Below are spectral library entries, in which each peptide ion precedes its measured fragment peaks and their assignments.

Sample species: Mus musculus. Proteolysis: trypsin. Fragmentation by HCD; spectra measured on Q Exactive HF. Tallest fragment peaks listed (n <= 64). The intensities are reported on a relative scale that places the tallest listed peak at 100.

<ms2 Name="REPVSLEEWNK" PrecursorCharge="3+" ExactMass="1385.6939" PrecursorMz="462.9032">
<masses>120.081 129.102 130.065 130.086 136.075 147.112 157.108 158.100 159.091 167.055 169.103 173.128 175.118 185.164 187.070 201.122 203.120 209.091 213.159 215.139 221.128 226.118 227.641 241.081 241.129 243.132 244.128 258.155 259.092 261.155 262.136 269.123 274.187 284.102 286.150 298.118 318.695 359.027 365.193 383.203 429.088 430.210 440.237 447.234 454.276 482.271 541.309 551.292 558.266 569.303 576.276 601.293 654.391 669.305 682.386 687.307 688.302 705.318 714.375 811.431 816.374 818.405 905.437 917.421</masses>
<heights>25 62 17 19 62 36 14 15 58 11 11 40 20 31 10 16 31 13 20 22 9 28 22 10 14 17 21 9 14 55 10 12 24 12 80 10 11 92 10 59 20 8 12 40 59 62 27 95 22 100 34 31 28 30 25 20 8 59 17 9 10 12 12 11</heights>
<ion>"" "y1-H2O" "" "y1-NH3" "" "y1" "" "" "immonium W" "" "" "int SL-CO" "" "" "" "int SL" "" "" "" "int LE-CO" "" "" "" "int EE-H2O" "" "int LE" "y2-NH3" "a2" "int EE" "y2" "" "b2-NH3" "" "" "b2" "" "" "" "b3-H2O" "b3" "" "y3-NH3" "" "y3" "a4" "b4" "a5" "" "y4-H2O" "b5" "y4" "" "a6" "" "b6" "y5-H2O" "" "y5" "" "b7" "" "y6" "y7" ""</ion>
</ms2>
Confidence: secure

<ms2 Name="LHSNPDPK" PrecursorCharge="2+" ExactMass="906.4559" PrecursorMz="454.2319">
<masses>120.080 126.055 129.102 130.086 147.112 150.102 158.092 165.102 166.061 167.081 175.119 178.133 183.112 183.149 193.096 195.113 202.081 209.128 211.107 211.143 212.102 213.087 213.135 222.005 223.154 225.098 226.154 227.138 234.123 244.165 251.149 284.172 304.973 307.142 308.106 320.171 321.130 323.209 326.170 327.130 329.191 338.182 339.138 341.217 349.124 355.205 357.187 410.238 414.161 426.246 434.214 436.255 452.224 456.246 475.238 533.210 551.218 552.229 629.269 646.292 647.284 657.316 664.305 667.251</masses>
<heights>3 3 44 13 29 1 2 6 12 3 9 5 4 18 2 1 5 2 3 20 3 5 2 3 10 5 20 1 12 100 34 3 2 4 2 3 1 1 1 1 5 5 3 57 2 2 2 3 1 3 3 16 3 2 2 4 11 3 1 2 6 5 5 2</heights>
<ion>"" "" "y1-H2O" "y1-NH3" "y1" "" "" "" "" "" "" "" "" "" "" "" "int SN" "" "" "" "int NP" "int PD" "" "" "a2" "int HS" "y2-H2O" "y2-NH3" "" "y2" "b2" "" "" "" "" "b3-H2O" "int HSN-H2O" "" "" "int NPD" "" "b3" "int HSN" "" "" "" "" "" "int SNPD" "" "b4-H2O" "" "b4" "y4" "" "" "" "" "" "b6-H2O" "" "y6" "b6" ""</ion>
</ms2>
Confidence: secure